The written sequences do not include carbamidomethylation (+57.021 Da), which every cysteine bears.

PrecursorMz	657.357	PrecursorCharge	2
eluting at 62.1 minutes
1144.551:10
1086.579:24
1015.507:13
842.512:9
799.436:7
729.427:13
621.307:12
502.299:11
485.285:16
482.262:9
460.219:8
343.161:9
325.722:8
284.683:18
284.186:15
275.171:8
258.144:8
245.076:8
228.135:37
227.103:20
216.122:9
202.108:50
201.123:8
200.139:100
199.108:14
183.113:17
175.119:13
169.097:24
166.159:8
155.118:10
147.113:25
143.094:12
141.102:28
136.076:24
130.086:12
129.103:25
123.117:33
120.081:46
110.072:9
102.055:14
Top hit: NLDELNLNLQK
P(correct): 0.99
Close rivals: -
Bonds covered: 7 of 10; Source protein: Myosin I, high molecular weight-Acanthamoeba sp (Esi_0290_0026, D7FVH2); Precursor neutral mass: 1312.699 Da
Annotated peaks: 102.06 (imm. E); 129.10 (y1-H2O); 130.09 (y1-NH3); 147.11 (y1); 200.14 (a2); 228.14 (b2); 258.14 (y2-NH3); 275.17 (y2); 343.16 (b3); 502.30 (y4); 729.43 (y6); 842.51 (y7); 1086.58 (y9)

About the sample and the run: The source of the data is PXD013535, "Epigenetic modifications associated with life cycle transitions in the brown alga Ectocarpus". Material from Ectocarpus siliculosus was analysed. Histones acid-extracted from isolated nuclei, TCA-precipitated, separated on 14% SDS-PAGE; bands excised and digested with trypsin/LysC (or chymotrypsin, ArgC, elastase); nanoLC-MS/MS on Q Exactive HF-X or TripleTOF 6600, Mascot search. Conditions of this sample: strain: Ec32; material: histones from isolated nuclei; extract: acid-extracted histones, SDS-PAGE gel band, protease digest. Protease used: trypsin. Measured on Q Exactive HF-X (HCD).